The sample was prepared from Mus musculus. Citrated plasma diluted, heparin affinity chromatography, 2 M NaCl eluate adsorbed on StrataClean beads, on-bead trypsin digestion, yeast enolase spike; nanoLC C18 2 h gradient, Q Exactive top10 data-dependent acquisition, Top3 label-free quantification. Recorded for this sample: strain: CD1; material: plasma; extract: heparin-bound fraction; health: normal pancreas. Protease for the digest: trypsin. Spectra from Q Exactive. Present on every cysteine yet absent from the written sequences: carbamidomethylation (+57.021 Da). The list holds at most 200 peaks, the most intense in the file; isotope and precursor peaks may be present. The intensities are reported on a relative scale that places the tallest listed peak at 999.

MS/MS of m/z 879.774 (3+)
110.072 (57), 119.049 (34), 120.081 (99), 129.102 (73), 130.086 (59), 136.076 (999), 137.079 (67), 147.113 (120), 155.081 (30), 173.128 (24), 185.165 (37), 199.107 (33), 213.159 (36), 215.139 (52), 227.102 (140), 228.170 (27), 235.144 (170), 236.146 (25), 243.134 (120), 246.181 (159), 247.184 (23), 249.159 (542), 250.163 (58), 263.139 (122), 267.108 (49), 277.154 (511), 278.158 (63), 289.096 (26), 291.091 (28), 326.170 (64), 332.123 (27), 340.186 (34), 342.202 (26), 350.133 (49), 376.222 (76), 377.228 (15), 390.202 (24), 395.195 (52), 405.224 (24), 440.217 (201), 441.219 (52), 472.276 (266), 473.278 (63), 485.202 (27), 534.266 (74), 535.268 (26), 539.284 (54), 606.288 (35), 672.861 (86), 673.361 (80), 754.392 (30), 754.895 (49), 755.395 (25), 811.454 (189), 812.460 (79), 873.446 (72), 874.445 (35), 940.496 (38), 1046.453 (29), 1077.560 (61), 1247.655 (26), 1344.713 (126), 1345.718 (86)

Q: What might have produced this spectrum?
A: YLYVLEFSDYPGIHEPLEPEVK
Assignment confidence: secure, 99%

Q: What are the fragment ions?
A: 110.072 is imm(H); 120.081 is imm(F); 129.102 is y1-H2O; 130.086 is y1-NH3; 136.076 is imm(Y); 137.079 is imm(Y) isotope; 147.113 is y1; 155.081 is PG internal; 185.165 is VL-CO internal; 199.107 is EP-CO internal; 213.159 is VL internal; 215.139 is LE-CO internal; 227.102 is EP internal; 228.170 is y2-H2O; 235.144 is YV-CO internal; 236.146 is YV-CO internal isotope; 243.134 is LE internal; 246.181 is y2; 247.184 is y2 isotope; 249.159 is a2; 250.163 is a2 isotope; 263.139 is YV internal; 267.108 is HE internal; 277.154 is b2; 278.158 is b2 isotope; 326.170 is PEV internal; 332.123 is FSD-H2O internal; 340.186 is EPL internal; 342.202 is VLE internal; 350.133 is FSD internal; 376.222 is LYV internal; 377.228 is LYV internal isotope; 390.202 is LEF internal; 405.224 is PGIH internal; 440.217 is b3; 441.219 is b3 isotope; 472.276 is y4; 473.278 is y4 isotope; 534.266 is PGIHE internal; 535.268 is PGIHE internal isotope; 539.284 is b4; 672.861 is y12 2+; 673.361 is y12 2+ isotope; 754.392 is y13 2+; 754.895 is y13 2+ isotope; 755.395 is y13 2+ 2nd isotope; 811.454 is y7; 812.460 is y7 isotope; 940.496 is y8; 1077.560 is y9; 1247.655 is y11; 1344.713 is y12; 1345.718 is y12 isotope